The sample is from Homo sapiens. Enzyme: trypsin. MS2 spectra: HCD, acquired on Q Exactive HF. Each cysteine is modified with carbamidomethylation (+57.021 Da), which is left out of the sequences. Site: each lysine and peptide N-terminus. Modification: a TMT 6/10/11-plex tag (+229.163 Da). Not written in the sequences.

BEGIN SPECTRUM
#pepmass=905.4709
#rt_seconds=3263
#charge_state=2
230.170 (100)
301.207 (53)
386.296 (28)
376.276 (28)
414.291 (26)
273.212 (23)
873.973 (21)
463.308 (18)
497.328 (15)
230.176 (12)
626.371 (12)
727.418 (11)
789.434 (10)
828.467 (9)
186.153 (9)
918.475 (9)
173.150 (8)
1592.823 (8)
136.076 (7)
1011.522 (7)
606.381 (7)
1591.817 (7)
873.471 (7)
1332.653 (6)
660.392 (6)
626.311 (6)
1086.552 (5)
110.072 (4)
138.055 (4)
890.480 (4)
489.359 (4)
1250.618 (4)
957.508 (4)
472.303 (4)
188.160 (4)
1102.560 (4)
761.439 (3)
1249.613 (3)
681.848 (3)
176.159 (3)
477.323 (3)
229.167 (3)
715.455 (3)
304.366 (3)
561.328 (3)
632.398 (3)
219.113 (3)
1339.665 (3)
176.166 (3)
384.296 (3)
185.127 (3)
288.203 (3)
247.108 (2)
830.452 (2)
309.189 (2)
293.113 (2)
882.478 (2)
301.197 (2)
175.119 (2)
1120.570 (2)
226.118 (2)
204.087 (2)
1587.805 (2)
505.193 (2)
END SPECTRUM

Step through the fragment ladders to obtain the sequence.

Neutral mass 1808.927 Da (precursor m/z 905.4709, 2+).

y series | from C-terminus | start H2O + H+ (19.018):
y1 376.276: +357.258 = K(+229.16)
y2 463.308: +87.032 = S
y3 626.371: +163.063 = Y
y4 727.418: +101.047 = T
y5 828.467: +101.049 = T
y6 957.508: +129.041 = E
y7 1086.552: +129.044 = E
y8 1249.613: +163.061 = Y
What remains between the final y ion and the whole peptide (MH+)? 560.32 = a stretch that the mass alone does not identify

The b ladder begins at 1.007 (a proton) and is read from the N-terminus:
b1 301.207: +300.200 = A with the terminal +229.16
b2 414.291: +113.084 = L/I
b3 561.328: +147.037 = M(+15.99)

Peptide: AIM[+15.9949]YEETTYSK | calculated mass: 1808.927 Da. Note that the steps do not separate L from I.

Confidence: very high
Peak labels: y1 (376.28) | y2 (463.31) | y3 (626.37) | y4 (727.42) | y5 (828.47) | y6 (957.51) | y7 (1086.55) | y8 (1249.61) | b1 (301.21) | b2 (414.29) | b3 (561.33) | y9-CH4SO (1332.65) | b3-CH4SO (497.33) | b4-CH4SO (660.39) | b5-CH4SO (789.43) | b6-CH4SO (918.48) | b8-CH4SO (1120.57) | a1 (273.21) | a2 (386.30) | precursor-CH4SO++ (873.47) | int(YE) (293.11) | immonium Y (136.08) | cleaved tag (230.17) | y8 13C (1250.62)